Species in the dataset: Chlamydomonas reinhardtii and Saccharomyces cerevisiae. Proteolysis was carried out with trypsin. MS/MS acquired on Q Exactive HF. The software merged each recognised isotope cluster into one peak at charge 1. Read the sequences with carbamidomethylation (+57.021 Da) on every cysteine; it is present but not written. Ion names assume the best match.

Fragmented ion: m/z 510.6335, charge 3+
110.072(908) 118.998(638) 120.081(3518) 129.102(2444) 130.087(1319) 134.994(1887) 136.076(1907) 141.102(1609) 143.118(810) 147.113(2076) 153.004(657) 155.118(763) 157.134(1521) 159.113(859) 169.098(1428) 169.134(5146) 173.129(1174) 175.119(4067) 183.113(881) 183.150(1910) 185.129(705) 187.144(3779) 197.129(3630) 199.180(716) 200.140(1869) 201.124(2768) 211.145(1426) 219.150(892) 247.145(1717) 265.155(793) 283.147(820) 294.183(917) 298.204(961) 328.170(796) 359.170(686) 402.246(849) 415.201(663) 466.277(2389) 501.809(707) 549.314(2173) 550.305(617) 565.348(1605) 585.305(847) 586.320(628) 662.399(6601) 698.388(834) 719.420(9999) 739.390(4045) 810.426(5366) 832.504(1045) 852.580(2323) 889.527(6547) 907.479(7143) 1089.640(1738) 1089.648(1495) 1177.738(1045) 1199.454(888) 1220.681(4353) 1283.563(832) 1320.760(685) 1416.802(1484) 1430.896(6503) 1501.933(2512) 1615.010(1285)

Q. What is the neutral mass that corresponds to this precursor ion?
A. 1528.879 Da, the result of (m/z minus 1.00728) times 3.

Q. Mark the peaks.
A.
  175.12 y1 +R
  466.28 y3 +YK
  565.35 y4 +V
  662.40 y5 +P
  719.42 y6 +G
  832.50 y7 +L
  889.53 y8 +G
  501.81 y9^2 +I
  1089.64 y10 +S
  1220.68 y11 +M
  1416.80 y13 +PV
  211.15 b2 +IP
  698.39 b7
  183.15 a2
  328.17 int. PVM
  415.20 int. PVMS
  585.31 int. PVMSIG
  136.08 imm. Y

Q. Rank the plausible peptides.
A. IPVMSIGLGPVYKR (secure, 99%)

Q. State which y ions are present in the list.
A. y1, y3, y4, y5, y6, y7, y8, y9, y10, y11 and y13.

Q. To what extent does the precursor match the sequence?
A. Compared with the calculated m/z (510.6339), the error amounts to -0.8 ppm.

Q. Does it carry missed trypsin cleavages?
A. After K13; 1 in total.